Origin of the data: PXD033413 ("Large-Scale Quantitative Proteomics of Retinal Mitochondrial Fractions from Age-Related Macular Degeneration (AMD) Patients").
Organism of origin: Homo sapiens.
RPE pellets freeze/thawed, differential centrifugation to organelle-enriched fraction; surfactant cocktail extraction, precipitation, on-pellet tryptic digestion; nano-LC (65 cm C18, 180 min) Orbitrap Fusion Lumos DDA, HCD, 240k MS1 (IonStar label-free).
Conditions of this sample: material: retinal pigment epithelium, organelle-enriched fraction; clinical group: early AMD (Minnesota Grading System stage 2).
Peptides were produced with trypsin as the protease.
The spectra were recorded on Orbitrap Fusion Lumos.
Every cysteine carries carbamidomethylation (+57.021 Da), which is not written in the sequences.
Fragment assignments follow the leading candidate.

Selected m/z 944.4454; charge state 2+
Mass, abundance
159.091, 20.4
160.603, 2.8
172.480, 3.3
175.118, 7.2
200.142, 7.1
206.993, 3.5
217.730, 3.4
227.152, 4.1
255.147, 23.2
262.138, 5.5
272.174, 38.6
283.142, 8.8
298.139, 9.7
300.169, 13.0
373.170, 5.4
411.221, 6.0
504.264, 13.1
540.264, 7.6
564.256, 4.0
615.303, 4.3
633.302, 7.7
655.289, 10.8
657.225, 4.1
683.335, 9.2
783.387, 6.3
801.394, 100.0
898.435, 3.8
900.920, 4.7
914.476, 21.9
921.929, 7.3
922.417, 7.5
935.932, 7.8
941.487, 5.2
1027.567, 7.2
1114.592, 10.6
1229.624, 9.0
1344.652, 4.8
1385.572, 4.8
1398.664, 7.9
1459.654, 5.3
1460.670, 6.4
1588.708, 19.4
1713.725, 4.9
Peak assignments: 159.091 immonium W; 262.138 y2; 272.174 a2; 298.139 int(PAE); 300.169 b2; 373.170 y3-H2O; 411.221 int(LPAE); 504.264 y4; 540.264 int(PAEIE); 615.303 y5-H2O; 633.302 y5; 655.289 int(PAEIED); 783.387 y7-H2O; 801.394 y7; 914.476 y8; 935.932 precursor-NH3²⁺; 1027.567 y9; 1114.592 y10; 1229.624 y11; 1344.652 y12; 1459.654 y13; 1460.670 y13 iso1; 1588.708 y14
Proposed peptide: WLEDDDSLLPAEIEDK - near certain
Modified residues: none
Molecular formula: C83H126N18O32
Theoretical neutral mass: 1886.8786 Da
Share of listed intensity explained: 73%
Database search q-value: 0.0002
Precursor neutral mass: 1886.876 Da